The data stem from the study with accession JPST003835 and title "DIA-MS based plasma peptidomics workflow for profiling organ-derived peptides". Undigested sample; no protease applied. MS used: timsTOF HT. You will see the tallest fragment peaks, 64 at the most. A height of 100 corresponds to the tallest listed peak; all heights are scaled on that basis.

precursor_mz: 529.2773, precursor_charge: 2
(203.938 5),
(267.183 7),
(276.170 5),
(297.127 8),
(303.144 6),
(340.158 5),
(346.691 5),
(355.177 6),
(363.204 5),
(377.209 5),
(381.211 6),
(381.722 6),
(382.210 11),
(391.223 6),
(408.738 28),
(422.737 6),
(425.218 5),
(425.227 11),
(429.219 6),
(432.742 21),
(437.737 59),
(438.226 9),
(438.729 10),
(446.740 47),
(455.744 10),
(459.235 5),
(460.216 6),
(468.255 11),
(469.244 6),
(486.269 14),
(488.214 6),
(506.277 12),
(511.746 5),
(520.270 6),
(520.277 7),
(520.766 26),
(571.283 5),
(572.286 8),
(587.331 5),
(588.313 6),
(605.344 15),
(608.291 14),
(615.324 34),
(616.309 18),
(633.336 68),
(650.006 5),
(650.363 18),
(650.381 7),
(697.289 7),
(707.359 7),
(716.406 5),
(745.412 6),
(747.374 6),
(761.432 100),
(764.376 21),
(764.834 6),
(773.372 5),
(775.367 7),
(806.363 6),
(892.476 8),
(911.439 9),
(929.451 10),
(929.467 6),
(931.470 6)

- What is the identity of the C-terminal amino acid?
  Phenylalanine [F].

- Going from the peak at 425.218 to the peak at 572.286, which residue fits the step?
  Here the gap is 147.068, a match for phenylalanine (F) with its residue mass of 147.068.

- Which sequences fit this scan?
  KGVNSFKMF
Certainty: firm, 99%

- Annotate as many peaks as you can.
  m/z 297.127: y_2
m/z 425.218: y_3
m/z 572.286: y_4
m/z 773.372: y_6
m/z 929.451: y_8
m/z 486.269: b_5
m/z 633.336: b_6
m/z 761.432: b_7
m/z 892.476: b_8
m/z 446.740: b_8^2
m/z 911.439: y_8-H2O
m/z 267.183: b_3-H2O
m/z 382.210: b_4-NH3
m/z 468.255: b_5-H2O
m/z 469.244: b_5-NH3
m/z 615.324: b_6-H2O
m/z 616.309: b_6-NH3
m/z 437.737: b_8-H2O^2
m/z 438.226: b_8-NH3^2
m/z 605.344: a_6
m/z 520.270: p-H2O^2
m/z 520.766: p-NH3^2
m/z 276.170: internal FK
m/z 363.204: internal SFK
m/z 438.729: b_8-NH3^2 isotope

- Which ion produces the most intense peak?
  m/z 761.432, ion b_7, the first 7 residues (KGVNSFK), charge 1+.

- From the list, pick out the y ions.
  y2, y3, y4, y6 and y8.

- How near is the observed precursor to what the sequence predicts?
  Theoretical m/z = 529.2786, thus error = -2.4 ppm.

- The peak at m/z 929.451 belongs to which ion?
  The signal at m/z 929.451 is annotated y_8: the last 8 residues (GVNSFKMF), charge 1+.